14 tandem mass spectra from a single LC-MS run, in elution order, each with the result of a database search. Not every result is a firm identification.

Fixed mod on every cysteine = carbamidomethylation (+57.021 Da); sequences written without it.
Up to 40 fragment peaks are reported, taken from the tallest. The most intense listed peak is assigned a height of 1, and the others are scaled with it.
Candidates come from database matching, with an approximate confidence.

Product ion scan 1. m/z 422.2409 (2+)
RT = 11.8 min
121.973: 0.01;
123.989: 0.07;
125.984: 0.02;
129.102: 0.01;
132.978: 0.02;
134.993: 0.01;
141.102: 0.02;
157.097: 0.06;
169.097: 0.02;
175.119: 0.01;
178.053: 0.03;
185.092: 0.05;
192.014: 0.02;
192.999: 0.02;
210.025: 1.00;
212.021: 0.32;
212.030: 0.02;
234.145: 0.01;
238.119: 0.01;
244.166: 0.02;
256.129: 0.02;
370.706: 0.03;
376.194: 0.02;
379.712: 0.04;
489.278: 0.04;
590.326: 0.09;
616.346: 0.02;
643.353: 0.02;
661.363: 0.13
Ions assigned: {"244.166": "y2+", "616.346": "y5+", "129.102": "y1-H2O+"}
Candidates:
  VQLMQPK (toss-up)

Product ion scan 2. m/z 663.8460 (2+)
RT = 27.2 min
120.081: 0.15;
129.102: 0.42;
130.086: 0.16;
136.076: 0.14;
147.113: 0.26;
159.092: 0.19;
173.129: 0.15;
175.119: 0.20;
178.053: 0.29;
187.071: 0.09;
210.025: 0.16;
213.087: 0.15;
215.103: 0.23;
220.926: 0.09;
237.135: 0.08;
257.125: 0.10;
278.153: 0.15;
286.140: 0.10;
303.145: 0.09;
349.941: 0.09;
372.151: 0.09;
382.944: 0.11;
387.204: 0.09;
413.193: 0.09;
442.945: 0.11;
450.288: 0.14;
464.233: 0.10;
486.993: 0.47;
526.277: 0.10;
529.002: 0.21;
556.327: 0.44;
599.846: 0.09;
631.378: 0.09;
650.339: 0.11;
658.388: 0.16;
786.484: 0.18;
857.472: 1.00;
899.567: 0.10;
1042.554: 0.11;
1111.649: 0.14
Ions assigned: {"147.113": "y1+", "278.153": "y2+", "464.233": "y3+", "413.193": "b4+", "526.277": "b5+", "129.102": "y1-H2O+", "130.086": "y1-NH3+", "120.081": "Imm-F", "159.092": "Imm-W"}
Candidates:
  AGFHIHSLWMK (very likely)

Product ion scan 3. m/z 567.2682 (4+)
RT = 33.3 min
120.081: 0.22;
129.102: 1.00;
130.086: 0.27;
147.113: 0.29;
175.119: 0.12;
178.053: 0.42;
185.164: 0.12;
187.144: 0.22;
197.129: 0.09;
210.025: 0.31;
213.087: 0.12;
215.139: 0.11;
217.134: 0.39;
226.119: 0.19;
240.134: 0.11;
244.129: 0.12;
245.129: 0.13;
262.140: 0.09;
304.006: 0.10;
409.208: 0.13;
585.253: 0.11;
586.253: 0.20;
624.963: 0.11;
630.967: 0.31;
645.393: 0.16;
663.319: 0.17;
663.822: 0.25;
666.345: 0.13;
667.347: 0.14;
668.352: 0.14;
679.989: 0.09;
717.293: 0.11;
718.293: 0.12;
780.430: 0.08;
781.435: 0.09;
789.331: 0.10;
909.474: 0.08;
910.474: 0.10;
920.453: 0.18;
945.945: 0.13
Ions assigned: {"147.113": "y1+", "645.393": "y6+", "945.945": "y18++", "630.967": "y18+++", "679.989": "y19+++", "129.102": "y1-H2O+", "130.086": "y1-NH3+", "120.081": "Imm-F"}
Candidates:
  MPFPVNHGASSEDTLLKDAAK and a calcium ion in place of two protons (+37.947 Da), position not fixed by the fragments (toss-up)

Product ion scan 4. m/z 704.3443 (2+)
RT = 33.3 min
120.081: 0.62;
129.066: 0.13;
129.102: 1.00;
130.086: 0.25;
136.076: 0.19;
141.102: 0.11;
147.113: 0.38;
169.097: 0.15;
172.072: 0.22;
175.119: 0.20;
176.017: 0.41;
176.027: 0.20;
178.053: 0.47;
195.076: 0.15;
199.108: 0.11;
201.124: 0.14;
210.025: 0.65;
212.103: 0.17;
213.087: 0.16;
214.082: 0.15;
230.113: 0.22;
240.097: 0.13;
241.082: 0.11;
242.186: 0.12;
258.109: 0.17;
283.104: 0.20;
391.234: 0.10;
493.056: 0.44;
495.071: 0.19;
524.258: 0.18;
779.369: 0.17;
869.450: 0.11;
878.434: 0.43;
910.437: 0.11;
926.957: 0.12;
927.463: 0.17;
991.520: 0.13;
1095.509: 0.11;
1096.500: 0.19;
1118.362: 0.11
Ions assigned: {"175.119": "y1+", "524.258": "y4+", "910.437": "y8+", "1096.500": "y10+", "199.108": "b2+"}
Candidates:
  PTLGEAVTDHPDR (toss-up)

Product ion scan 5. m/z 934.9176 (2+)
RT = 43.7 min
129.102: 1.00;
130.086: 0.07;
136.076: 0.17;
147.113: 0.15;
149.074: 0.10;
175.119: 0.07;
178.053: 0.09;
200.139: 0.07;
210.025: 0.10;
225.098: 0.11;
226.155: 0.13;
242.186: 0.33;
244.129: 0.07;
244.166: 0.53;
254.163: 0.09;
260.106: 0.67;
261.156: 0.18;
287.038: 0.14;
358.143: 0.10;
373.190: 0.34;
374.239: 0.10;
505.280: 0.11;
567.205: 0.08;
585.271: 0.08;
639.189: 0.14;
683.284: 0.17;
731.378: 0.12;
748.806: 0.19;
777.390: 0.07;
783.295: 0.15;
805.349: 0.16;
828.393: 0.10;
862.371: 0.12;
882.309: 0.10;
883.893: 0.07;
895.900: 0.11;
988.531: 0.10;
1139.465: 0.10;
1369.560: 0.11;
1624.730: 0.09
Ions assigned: {"147.113": "y1+", "261.156": "y2+", "374.239": "y3+", "505.280": "y4+", "731.378": "y6+", "260.106": "b2+", "373.190": "b3+", "129.102": "y1-H2O+", "130.086": "y1-NH3+", "244.129": "y2-NH3+", "828.393": "y7-NH3+", "358.143": "internal PEM", "585.271": "internal PEMLN"}
Candidates:
  MQLKPMEINPEMLNK with an iron(III) ion in place of three protons (+52.911 Da) (unlocalised) (very likely)

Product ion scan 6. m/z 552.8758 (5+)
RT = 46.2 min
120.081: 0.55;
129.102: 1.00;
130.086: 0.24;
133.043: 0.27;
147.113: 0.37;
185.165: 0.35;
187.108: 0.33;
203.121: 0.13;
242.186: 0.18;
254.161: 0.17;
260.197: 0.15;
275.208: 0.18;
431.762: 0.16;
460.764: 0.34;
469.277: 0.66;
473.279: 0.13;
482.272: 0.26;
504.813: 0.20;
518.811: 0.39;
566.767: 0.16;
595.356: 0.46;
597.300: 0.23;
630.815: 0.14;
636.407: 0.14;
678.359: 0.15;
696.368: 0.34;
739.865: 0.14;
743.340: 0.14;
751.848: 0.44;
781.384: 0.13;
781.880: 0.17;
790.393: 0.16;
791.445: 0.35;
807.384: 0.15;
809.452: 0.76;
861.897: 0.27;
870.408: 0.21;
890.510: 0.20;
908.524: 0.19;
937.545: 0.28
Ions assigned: no ion series assigned
Candidates: no confident match

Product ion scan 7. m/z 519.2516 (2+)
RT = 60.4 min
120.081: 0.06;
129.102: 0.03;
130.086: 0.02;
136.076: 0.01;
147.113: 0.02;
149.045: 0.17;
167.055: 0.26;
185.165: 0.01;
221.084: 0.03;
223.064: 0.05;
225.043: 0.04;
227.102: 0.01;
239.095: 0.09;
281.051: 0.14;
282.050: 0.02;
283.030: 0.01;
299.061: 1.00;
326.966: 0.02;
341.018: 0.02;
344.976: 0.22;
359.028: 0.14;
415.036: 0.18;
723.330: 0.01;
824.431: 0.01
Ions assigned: {"147.113": "y1+", "723.330": "y6+", "129.102": "y1-H2O+", "130.086": "y1-NH3+", "120.081": "Imm-F"}
Candidates:
  ADKFDENAK (likely)

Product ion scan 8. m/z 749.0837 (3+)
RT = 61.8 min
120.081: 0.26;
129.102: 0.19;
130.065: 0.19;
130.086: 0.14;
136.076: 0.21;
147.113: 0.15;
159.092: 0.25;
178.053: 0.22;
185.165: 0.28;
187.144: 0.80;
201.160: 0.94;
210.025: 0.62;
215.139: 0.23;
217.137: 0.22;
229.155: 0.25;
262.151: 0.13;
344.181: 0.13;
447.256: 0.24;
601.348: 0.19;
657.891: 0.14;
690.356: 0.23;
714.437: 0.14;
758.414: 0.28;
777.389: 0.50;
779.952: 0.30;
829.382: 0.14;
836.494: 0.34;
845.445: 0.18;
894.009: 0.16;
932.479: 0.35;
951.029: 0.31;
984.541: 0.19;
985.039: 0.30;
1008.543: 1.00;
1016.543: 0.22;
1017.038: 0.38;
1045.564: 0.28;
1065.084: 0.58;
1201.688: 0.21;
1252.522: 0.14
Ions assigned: {"147.113": "y1+", "1201.688": "y10+", "601.348": "y10++", "657.891": "y11++", "714.437": "y12++", "1008.543": "y17++", "984.541": "b17++", "129.102": "y1-H2O+", "130.086": "y1-NH3+", "985.039": "b17++ 13C"}
Candidates:
  QVEAMEKLINLTDILKQEK as its M+2 isotope (likely)

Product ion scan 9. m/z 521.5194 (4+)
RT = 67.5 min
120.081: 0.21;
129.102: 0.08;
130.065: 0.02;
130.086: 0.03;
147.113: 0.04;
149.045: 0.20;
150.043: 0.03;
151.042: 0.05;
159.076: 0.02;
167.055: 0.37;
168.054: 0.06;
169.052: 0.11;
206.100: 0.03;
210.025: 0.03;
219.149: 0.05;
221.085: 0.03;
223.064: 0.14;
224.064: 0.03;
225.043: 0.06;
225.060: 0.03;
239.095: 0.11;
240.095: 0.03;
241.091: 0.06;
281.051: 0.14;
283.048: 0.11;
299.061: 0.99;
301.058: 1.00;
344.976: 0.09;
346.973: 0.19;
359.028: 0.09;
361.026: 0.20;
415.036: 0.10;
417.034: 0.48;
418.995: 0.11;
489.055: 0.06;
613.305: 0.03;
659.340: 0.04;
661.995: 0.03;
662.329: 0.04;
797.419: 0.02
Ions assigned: {"147.113": "y1+", "659.340": "y11++", "661.995": "y16+++", "129.102": "y1-H2O+", "130.086": "y1-NH3+", "219.149": "a2+", "120.081": "Imm-F", "662.329": "y16+++ 13C"}
Candidates:
  VFDEFKPLVEEPQNLIK with a potassium ion in place of a proton (+37.956 Da); the site is not settled (long shot)

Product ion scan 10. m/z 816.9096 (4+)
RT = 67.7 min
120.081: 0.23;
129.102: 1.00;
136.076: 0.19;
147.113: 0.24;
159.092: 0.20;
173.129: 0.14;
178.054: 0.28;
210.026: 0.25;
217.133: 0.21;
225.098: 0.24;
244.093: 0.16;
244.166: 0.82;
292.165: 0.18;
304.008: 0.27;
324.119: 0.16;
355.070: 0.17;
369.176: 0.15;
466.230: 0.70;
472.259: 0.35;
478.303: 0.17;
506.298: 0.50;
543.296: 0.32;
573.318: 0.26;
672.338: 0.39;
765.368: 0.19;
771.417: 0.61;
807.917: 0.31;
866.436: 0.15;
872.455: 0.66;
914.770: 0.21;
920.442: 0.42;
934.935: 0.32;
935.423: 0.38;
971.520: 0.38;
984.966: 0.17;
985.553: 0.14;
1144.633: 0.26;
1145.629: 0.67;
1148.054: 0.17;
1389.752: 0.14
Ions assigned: {"147.113": "y1+", "244.166": "y2+", "472.259": "y4+", "543.296": "y5+", "672.338": "y6+", "872.455": "y8+", "934.935": "y18++", "292.165": "b2+", "506.298": "b4+", "971.520": "b9+", "129.102": "y1-H2O+", "478.303": "a4+", "369.176": "internal PGVD", "466.230": "internal PPGVD", "136.076": "Imm-Y"}
Candidates:
  KYTLPPGVDPTQVSSSLSPEGTLTVEAPMPK and a potassium ion in place of a proton (+37.956 Da), position not fixed by the fragments (toss-up)

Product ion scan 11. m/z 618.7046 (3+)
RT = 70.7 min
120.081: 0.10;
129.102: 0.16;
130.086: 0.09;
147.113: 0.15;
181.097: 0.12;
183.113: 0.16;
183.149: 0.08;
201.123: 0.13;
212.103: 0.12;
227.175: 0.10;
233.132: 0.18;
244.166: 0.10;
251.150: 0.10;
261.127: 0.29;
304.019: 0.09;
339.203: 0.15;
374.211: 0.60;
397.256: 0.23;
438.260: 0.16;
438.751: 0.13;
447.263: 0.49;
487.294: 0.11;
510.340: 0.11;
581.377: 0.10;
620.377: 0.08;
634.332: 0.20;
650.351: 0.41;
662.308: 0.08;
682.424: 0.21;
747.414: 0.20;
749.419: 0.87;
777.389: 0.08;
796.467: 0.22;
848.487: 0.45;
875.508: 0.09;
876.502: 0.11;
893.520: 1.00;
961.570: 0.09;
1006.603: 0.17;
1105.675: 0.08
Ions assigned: {"147.113": "y1+", "397.256": "y3+", "510.340": "y4+", "581.377": "y5+", "682.424": "y6+", "796.467": "y7+", "893.520": "y8+", "447.263": "y8++", "1006.603": "y9+", "1105.675": "y10+", "650.351": "b6+", "749.419": "b7+", "848.487": "b8+", "961.570": "b9+", "129.102": "y1-H2O+", "130.086": "y1-NH3+", "875.508": "y8-H2O+", "876.502": "y8-NH3+", "438.260": "y8-H2O++", "438.751": "y8-NH3++", "201.123": "a2+", "181.097": "internal T(-h2o)P", "212.103": "internal PN", "251.150": "internal LH", "339.203": "internal PLQ", "634.332": "internal PNTALH"}
Candidates:
  DIT(-h2o)PLQVVLPNTALHLK (toss-up)
  D(-h2o)ITPLQVVLPNTALHLK (toss-up)

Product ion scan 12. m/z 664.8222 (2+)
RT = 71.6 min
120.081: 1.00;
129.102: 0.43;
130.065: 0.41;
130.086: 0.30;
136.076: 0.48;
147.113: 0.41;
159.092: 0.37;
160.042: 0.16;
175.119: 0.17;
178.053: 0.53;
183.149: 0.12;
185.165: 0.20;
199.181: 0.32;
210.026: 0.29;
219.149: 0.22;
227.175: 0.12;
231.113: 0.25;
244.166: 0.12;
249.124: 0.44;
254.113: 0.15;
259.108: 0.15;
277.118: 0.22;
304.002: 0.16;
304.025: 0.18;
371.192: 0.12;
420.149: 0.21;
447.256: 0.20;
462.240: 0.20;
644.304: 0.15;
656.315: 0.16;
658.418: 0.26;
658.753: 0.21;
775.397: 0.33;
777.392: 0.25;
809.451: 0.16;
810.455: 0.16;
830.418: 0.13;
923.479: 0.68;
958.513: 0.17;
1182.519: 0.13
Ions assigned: no ion series assigned
Candidates: no peptide assigned

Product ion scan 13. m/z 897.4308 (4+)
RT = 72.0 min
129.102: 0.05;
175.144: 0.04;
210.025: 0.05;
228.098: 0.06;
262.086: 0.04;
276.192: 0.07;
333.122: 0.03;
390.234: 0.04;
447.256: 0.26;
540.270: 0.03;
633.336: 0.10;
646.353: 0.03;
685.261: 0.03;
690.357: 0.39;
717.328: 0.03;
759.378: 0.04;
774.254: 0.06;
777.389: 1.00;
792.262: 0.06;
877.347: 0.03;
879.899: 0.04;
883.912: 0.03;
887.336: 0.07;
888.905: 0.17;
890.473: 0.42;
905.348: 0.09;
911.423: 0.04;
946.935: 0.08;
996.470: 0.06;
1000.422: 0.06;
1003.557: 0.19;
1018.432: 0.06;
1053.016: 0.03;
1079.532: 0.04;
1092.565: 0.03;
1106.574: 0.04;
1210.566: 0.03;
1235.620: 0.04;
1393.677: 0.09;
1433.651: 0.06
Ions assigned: no ion series assigned
Candidates: none found

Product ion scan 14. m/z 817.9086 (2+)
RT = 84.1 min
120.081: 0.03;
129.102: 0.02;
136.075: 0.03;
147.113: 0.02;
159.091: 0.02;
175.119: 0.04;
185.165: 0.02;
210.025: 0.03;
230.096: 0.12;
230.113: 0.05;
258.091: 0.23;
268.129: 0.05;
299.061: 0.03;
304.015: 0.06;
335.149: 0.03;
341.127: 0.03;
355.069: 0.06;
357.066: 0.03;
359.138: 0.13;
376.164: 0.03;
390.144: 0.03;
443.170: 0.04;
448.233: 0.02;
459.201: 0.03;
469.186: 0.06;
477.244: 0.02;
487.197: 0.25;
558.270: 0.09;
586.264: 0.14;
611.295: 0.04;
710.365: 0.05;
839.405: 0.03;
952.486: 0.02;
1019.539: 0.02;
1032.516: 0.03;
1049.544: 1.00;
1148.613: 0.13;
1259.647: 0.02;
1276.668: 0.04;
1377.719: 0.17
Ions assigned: {"175.119": "y1+", "335.149": "y2+", "448.233": "y3+", "611.295": "y4+", "710.365": "y5+", "839.405": "y6+", "952.486": "y7+", "1049.544": "y8+", "1148.613": "y9+", "1276.668": "y10+", "1377.719": "y11+", "258.091": "b2+", "359.138": "b3+", "487.197": "b4+", "586.264": "b5+", "1032.516": "y8-NH3+", "1259.647": "y10-NH3+", "341.127": "b3-H2O+", "469.186": "b4-H2O+", "230.096": "a2+", "459.201": "a4+", "558.270": "a5+", "230.113": "internal TQ", "390.144": "internal CTQ", "136.075": "Imm-Y"}
Candidates:
  PCTQVPLEVYLCR (near certain)

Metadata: Organism: Homo sapiens. Conditions of this sample: material: oocyte (single cell); time: germinal vesicle stage; treatment: none (immature). The proteins were cleaved with trypsin. Mass spectrometer Q Exactive HF, fragmentation HCD.